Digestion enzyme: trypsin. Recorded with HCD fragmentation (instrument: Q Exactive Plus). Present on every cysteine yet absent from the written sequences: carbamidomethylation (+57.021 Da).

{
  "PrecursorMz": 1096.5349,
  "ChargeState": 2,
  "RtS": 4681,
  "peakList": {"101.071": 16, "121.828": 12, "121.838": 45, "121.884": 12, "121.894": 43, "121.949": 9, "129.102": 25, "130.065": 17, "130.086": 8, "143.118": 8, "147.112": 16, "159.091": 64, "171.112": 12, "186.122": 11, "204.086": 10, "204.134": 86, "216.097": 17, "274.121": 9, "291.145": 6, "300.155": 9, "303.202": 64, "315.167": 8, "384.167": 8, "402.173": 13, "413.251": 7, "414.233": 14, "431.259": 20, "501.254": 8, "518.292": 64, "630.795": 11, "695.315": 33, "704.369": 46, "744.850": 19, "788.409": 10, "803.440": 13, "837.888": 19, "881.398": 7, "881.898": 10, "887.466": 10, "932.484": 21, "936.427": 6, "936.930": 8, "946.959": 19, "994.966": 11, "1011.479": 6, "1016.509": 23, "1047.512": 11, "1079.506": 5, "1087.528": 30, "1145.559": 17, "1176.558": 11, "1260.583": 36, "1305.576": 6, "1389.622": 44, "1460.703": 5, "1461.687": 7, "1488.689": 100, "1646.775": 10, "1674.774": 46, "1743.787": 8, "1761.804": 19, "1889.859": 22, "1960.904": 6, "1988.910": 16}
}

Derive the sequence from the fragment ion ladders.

Precursor neutral mass is 2191.055 Da (m/z 1096.5349, charge state 2+).

From the C-terminus, the y series, with water plus one proton (19.018) as its origin:
y1 147.112: +128.094 = K
y2 204.134: +57.022 = G
y3 303.202: +99.068 = V
y4 431.259: +128.057 = Q
y5 518.292: +87.033 = S
y6 704.369: +186.077 = W
y7 803.440: +99.071 = V
y8 932.484: +129.044 = E
y9 1047.512: +115.028 = D
y10 1176.558: +129.046 = E
Gap between the last y ion and the whole peptide (MH+): 1015.50 = an unresolved gap

Start at 1.007 (a proton) and follow the b series from the N-terminus:
b2 171.112: +170.105 = a gap consistent with A + V, or G + L/I
b3 300.155: +129.043 = E
b 788.409: +488.254 = an unresolved gap
b 887.466: +99.057 = V
b 1016.509: +129.043 = E
b 1145.559: +129.050 = E
b 1260.583: +115.024 = D
b 1389.622: +129.039 = E
b 1488.689: +99.067 = V
b 1674.774: +186.085 = W
b 1761.804: +87.030 = S
b 1889.859: +128.055 = Q
b 1988.910: +99.051 = V
From the last b ion to the whole peptide (MH+ - H2O): 185.14 = an unresolved gap

Combined: <170.105>E<488.254>VEEDEVWSQVGK. These steps give only the mass of each gap.

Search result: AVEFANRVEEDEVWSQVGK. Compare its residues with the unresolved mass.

170.105: AV, 170.106 by calculation
488.254: FANR, 488.250 by calculation
Its calculated mass is 2191.055 Da, and the precursor gives 2191.055.

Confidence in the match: 0.99
Fragment annotation: imm(Q) (101.071), y1-H2O (129.102), y1-NH3 (130.086), a2 (143.118), y1 (147.112), imm(W) (159.091), b2 (171.112), y2-H2O (186.122), y2 (204.134), int(SQ) (216.097), b3 (300.155), y3 (303.202), int(SQV) (315.167), int(WSQ-H2O) (384.167), int(WSQ) (402.173), y4-H2O (413.251), y4-NH3 (414.233), y4 (431.259), y5 (518.292), b11(2+) (630.795), b12(2+) (695.315), y6 (704.369), b13(2+) (744.850), b7 (788.409), y7 (803.440), b14(2+) (837.888), b15(2+) (881.398), b15(2+) 13C (881.898), b8 (887.466), y8 (932.484), b16-H2O(2+) (936.427), b16-NH3(2+) (936.930), y16(2+) (946.959), b17(2+) (994.966), y17(2+) (1011.479), b9 (1016.509), y9 (1047.512), precursor-H2O(2+) (1087.528), b10 (1145.559), y10 (1176.558), b11 (1260.583), y11 (1305.576), b12 (1389.622), a13 (1460.703), b13 (1488.689), a14 (1646.775), b14 (1674.774), b15-H2O (1743.787), b15 (1761.804), b16 (1889.859), b17 (1988.910)